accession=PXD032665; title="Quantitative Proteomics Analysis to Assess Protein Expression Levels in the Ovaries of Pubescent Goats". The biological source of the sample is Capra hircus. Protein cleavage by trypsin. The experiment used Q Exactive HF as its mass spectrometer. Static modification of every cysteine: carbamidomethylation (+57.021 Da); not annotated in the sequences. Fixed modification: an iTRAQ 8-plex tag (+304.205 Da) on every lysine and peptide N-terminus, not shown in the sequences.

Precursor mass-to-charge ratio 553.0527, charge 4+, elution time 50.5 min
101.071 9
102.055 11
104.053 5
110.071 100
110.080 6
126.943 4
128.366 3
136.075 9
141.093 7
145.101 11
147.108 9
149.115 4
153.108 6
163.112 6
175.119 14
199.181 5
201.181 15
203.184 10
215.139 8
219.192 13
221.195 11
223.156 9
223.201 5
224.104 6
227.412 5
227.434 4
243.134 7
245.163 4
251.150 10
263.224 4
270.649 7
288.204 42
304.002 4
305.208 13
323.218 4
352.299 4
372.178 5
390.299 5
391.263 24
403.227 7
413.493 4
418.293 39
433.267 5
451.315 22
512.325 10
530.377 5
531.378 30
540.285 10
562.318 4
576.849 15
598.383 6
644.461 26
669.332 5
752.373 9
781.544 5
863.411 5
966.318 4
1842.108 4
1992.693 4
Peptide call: LLLHLEELQM[+15.9949]EHDIR
ID confidence: confident, 99%
Mods: oxidation on M10; Elemental formula: C90[13C]7H161N26[15N]O29S; Error: -2.8 ppm; Matched intensity: 60%; Cleavages seen: 11 of 14
Peak annotations:
y1+ 175.12
y2+ 288.20
y3+ 403.23
y4+ 540.29
y4++ 270.65
y5+ 669.33
b1+ 418.29
b2+ 531.38
b3+ 644.46
b4++ 391.26
b6++ 512.33
b7++ 576.85
a1+ 390.30
int(LE-CO) 215.14
int(LH-CO) 223.16
int(LE) 243.13
int(LH) 251.15
Imm-Q 101.07
Imm-E 102.06
Imm-M 104.05
Imm-H 110.07